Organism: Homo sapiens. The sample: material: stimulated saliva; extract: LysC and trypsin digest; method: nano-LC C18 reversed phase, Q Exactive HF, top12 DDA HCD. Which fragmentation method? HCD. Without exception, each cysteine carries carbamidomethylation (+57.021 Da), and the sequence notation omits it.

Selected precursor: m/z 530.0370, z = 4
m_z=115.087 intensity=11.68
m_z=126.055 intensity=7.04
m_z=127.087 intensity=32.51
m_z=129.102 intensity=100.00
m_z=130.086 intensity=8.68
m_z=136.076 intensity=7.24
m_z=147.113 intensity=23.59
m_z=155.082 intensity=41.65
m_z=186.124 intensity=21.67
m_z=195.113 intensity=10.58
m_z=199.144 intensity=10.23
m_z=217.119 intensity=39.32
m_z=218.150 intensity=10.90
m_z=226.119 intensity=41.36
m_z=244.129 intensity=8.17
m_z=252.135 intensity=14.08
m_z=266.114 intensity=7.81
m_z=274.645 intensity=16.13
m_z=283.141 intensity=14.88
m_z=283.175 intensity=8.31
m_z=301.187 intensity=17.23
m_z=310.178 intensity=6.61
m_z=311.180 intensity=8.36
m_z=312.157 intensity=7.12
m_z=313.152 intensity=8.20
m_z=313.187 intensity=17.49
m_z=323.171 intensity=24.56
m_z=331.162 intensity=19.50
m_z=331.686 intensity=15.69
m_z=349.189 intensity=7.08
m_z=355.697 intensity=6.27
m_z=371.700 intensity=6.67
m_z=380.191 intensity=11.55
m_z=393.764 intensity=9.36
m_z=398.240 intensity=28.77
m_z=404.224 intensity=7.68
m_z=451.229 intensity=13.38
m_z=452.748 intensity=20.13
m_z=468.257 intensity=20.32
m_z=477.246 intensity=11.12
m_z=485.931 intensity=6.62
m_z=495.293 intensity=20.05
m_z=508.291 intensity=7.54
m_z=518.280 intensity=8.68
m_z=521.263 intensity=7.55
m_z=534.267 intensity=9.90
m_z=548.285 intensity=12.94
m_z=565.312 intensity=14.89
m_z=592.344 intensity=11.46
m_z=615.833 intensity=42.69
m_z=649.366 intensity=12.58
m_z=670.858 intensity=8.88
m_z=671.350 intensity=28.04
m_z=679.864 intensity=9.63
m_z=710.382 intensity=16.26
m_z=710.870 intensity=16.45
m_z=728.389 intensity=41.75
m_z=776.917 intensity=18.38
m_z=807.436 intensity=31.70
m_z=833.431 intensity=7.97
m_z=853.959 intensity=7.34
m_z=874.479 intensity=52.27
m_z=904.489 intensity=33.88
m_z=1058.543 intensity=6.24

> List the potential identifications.
1) GKPQGPPPQGGNKPQGPPPPGK, probability 0.99

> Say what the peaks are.
y1 (147.113) | y3 (301.187) | y4 (398.240) | y5 (495.293) | y6 (592.344) | y7 (649.366) | y9 (874.479) | y13^2 (615.833) | y14^2 (679.864) | y15^2 (728.389) | y15^3 (485.931) | y16^2 (776.917) | y16^3 (518.280) | y18^2 (853.959) | b2 (186.124) | b3 (283.175) | b5 (468.257) | b6 (565.312) | b7^2 (331.686) | b14^2 (670.858) | y1-H2O (129.102) | y1-NH3 (130.086) | y14-NH3^2 (671.350) | b5-NH3 (451.229) | b5-NH3^2 (226.119) | b6-NH3 (548.285) | b6-NH3^2 (274.645) | b7-NH3^2 (323.171) | b8-NH3^2 (371.700) | int GP-CO (127.087) | int GP (155.082) | int PP (195.113) | int GPP (252.135) | int PQG (283.141) | int GPPP (349.189) | int PQGP (380.191) | int PQGPP (477.246) | int PPPQGG (534.267)